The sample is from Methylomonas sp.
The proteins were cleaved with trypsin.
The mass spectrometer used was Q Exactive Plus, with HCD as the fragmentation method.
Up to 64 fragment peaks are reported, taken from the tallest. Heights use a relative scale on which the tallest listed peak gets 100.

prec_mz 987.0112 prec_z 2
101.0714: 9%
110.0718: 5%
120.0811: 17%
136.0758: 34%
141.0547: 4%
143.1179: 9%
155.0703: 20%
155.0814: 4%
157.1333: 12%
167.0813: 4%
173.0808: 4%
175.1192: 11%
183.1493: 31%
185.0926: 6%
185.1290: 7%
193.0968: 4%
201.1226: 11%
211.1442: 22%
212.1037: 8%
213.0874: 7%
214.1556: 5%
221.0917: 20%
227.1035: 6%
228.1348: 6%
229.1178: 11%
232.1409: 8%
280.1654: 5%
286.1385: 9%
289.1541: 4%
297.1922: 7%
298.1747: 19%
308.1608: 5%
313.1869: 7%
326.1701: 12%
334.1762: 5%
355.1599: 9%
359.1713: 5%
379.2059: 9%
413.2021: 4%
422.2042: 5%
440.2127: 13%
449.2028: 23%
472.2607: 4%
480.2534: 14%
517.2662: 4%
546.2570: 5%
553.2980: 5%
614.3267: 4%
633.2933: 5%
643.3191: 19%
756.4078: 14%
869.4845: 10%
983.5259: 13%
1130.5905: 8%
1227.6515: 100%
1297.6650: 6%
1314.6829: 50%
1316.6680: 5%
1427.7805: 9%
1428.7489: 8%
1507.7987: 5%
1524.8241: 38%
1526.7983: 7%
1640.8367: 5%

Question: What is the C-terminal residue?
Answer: R (arginine).

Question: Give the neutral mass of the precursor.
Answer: That works out to 1972.008 Da: (m/z − 1.00728) × 2.

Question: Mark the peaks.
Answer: y_1 +R 175.1192 | y_2 +G 232.1409 | y_3 +F 379.2059 | y_4 +T 480.2534 | y_5 +Y 643.3191 | y_6 +L 756.4078 | y_7 +L 869.4845 | y_8 +N 983.5259 | y_9 +F 1130.5905 | y_10 +P 1227.6515 | y_10^2 614.3267 | y_11 +S 1314.6829 | y_12 +L 1427.7805 | y_13 +P 1524.8241 | b_2 +YG 221.0917 | b_3 +I 334.1762 | b_4 +D 449.2028 | b_5 +P 546.2570 | y_11-17 1297.6650 | y_13-17 1507.7987 | a_2 193.0968 | internal SP-18 167.0813 | internal PL-28 183.1493 | internal SP 185.0926 | internal LS 201.1226 | internal PL 211.1442 | internal DP 213.0874 | internal NL 228.1348 | internal ID 229.1178 | internal PLS-18 280.1654 | internal GID 286.1385 | internal PLS 298.1747 | internal IDP 326.1701 | internal PFN 359.1713 | internal DPLS 413.2021 | Imm-F 120.0811 | Imm-Y 136.0758

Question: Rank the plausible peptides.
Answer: YGIDPLSPFNLLYTFGR 0.99

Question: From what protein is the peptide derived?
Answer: phospholipase D (A1332_11785, A0A177M359, Methylomonas methanica), residues 341 to 357; number of other genes with the same peptide: 3.